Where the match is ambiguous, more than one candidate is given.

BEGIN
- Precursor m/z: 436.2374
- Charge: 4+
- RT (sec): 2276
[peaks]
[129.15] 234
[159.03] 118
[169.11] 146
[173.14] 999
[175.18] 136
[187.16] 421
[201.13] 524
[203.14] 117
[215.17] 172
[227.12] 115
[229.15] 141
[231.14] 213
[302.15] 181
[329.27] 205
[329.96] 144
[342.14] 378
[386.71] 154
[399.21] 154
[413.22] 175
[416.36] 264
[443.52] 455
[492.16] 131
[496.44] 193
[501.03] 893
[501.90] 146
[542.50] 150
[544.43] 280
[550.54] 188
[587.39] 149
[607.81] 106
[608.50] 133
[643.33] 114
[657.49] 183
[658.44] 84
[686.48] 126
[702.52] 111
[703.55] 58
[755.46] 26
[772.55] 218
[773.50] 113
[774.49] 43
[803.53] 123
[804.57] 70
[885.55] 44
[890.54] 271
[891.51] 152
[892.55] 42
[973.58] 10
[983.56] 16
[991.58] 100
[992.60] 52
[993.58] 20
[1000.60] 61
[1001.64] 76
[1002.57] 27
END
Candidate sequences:
1. TEAPEDVDLDLKKLR, 99%
Calculated mass: 1740.9258 Da
Share of listed intensity explained: 41%
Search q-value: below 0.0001
Source protein: LIM domain and actin-binding protein 1 (Lima1, Q9ERG0)
Location: 563-577
Protein's organism: Mus musculus
Observed mass: 1740.920 Da
Order not fixed by the main ion series: T1-E2, K13-L14
Peak labels:
* 175.18 = y1
* 203.14 = a2
* 231.14 = b2
* 302.15 = b3
* 329.27 = y5^2
* 399.21 = b4
* 416.36 = y3
* 443.52 = y7^2
* 501.03 = y8^2
* 544.43 = y4
* 550.54 = y9^2
* 607.81 = y10^2
* 643.33 = b6
* 657.49 = y5
* 658.44 = y5 13C
* 755.46 = y6-NH3
* 772.55 = y6
* 773.50 = y6 13C
* 885.55 = y7
* 1000.60 = y8

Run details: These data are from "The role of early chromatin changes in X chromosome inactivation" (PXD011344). The sample under study is from Mus musculus. Protease used: trypsin. For these measurements the instrument was Orbitrap Fusion and fragmentation was done by HCD. MS2 resolution: low (0.5 m/z tolerance).